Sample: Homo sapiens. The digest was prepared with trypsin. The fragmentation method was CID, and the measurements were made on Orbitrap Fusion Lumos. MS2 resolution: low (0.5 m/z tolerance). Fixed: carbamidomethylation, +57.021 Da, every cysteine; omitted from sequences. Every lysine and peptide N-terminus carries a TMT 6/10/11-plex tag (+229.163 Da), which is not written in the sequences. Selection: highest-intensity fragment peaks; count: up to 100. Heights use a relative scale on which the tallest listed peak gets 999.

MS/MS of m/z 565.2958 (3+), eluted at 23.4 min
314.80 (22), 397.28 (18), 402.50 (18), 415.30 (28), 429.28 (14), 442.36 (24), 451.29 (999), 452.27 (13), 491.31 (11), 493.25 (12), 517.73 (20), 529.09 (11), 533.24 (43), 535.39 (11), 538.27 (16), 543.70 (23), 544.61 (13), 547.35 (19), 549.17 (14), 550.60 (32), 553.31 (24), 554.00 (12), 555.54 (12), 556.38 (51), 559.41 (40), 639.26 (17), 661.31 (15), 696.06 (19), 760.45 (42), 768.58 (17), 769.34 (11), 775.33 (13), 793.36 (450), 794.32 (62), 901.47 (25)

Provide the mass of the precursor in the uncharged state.
Multiplying (m/z − 1.00728) by 3 gives a neutral mass of 1692.866 Da.

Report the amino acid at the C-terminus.
R, arginine.

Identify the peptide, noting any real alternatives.
RLEGTDPGTFSER
Estimated confidence: 0.99

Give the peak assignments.
314.80 b3^2+ | 442.36 b6-H2O^2+ | 451.29 b6^2+ | 559.41 precursor-H2O^3+ | 760.45 b12^2+ | 793.36 y7 | 794.32 y7 iso1 | 901.47 b6

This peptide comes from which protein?
Transcription regulator protein BACH2 (BACH2, Q9BYV9), residues 795 to 807.